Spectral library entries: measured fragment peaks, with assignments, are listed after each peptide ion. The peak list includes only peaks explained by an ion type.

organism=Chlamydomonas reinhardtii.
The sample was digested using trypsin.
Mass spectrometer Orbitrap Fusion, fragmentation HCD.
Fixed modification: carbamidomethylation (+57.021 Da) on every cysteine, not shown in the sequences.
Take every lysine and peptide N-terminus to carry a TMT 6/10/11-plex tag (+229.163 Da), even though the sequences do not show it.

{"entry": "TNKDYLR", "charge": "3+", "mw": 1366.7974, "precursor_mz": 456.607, "peak_list": [[112.087, 3, "imm R-NH3"], [136.076, 10, "imm Y"], [158.093, 5, "y1-NH3"], [175.119, 36, "y1"], [230.171, 15, "intact tag"], [271.177, 4, "y2-NH3"], [288.203, 2, "y2"], [331.217, 2, "b1"], [401.763, 6, "b3^2"], [434.241, 2, "y3-NH3"], [445.262, 2, "b2"], [450.603, 5, "precursor-H2O^3"], [451.268, 43, "y3"], [459.277, 100, "b4^2"], [462.284, 3, "y5^2"], [510.788, 3, "y6-NH3^2"], [519.302, 6, "y6^2"], [540.810, 37, "b5^2"], [566.295, 3, "y4"], [587.337, 2, "int. NKD"], [597.347, 20, "b6^2"]]}
ID confidence: 99%

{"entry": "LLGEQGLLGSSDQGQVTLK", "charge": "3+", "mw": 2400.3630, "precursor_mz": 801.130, "peak_list": [[230.171, 56, "intact tag"], [376.277, 89, "y1"], [489.358, 48, "y2"], [590.409, 100, "y3"], [642.400, 21, "b4"], [689.485, 44, "y4"], [770.458, 40, "b5"], [827.487, 83, "b6"], [874.559, 39, "y6"], [940.573, 75, "b7"], [1053.655, 56, "b8"], [1110.683, 23, "b9"], [1399.786, 15, "b12"]]}
ID confidence: 99%

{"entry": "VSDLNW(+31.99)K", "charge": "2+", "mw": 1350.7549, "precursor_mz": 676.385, "peak_list": [[230.171, 99, "intact tag"], [301.244, 52, "a1"], [329.240, 30, "b1"], [376.276, 100, "y1"], [416.273, 10, "b2"], [503.306, 6, "a3"], [531.299, 93, "b3"], [576.335, 11, "y2-H2O"], [616.389, 9, "a4"], [644.384, 34, "b4"], [667.382, 75, "precursor-H2O^2"], [730.432, 44, "a5"], [758.426, 44, "b5"], [803.458, 9, "y4-H2O"], [821.474, 9, "y4"], [958.491, 7, "b6-H2O"], [976.493, 8, "b6"], [1005.522, 10, "y6-H2O"], [1006.512, 6, "y6-NH3"], [1023.522, 13, "y6"]]}
ID confidence: 90%